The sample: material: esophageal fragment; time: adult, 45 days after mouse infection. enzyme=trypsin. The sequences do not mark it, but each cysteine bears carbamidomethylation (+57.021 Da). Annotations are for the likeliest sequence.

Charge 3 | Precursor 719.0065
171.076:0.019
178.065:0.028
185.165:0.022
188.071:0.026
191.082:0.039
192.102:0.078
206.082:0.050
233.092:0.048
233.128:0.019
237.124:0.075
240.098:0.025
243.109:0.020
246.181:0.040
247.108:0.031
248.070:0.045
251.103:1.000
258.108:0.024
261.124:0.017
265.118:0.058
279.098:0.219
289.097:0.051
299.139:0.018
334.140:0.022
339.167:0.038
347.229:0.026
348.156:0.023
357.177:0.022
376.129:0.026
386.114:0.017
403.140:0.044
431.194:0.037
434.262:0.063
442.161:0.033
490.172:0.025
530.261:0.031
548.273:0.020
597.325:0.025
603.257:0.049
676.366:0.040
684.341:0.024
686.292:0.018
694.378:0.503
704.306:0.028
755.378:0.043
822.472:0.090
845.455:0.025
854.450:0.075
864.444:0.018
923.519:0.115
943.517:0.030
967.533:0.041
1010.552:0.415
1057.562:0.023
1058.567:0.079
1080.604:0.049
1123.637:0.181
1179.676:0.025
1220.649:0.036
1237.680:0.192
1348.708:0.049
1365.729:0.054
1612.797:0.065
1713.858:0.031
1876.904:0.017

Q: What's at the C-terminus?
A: K = lysine.

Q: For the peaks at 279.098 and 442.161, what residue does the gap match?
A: The gap equals 163.063 and corresponds to tyrosine (Y), which has a residue mass of 163.063.

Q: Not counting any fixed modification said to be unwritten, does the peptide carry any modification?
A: No, nothing to report.

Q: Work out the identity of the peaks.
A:
mz,ion
246.181,y2+ +VK
347.229,y3+ +T
434.262,y4+ +S
597.325,y5+ +Y
694.378,y6+ +P
822.472,y7+ +K
923.519,y8+ +T
1010.552,y9+ +S
1123.637,y10+ +L
1237.680,y11+ +N
1365.729,y12+ +Q
1612.797,y14+ +SC
1713.858,y15+ +T
1876.904,y16+ +Y
279.098,b2+ +DY
442.161,b3+ +Y
676.366,y6-H2O+
1220.649,y11-NH3+
1348.708,y12-NH3+
251.103,a2+
233.128,internal PY-CO
237.124,internal YT-CO
243.109,internal QN
247.108,internal YT-H2O
248.070,internal SC
261.124,internal PY
265.118,internal YT
289.097,internal CQ
348.156,internal PYS
376.129,internal SCQ
403.140,internal CQN
490.172,internal SCQN
548.273,internal PYSTV

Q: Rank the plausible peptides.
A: DYYTSCQNLSTKPYSTVK (high)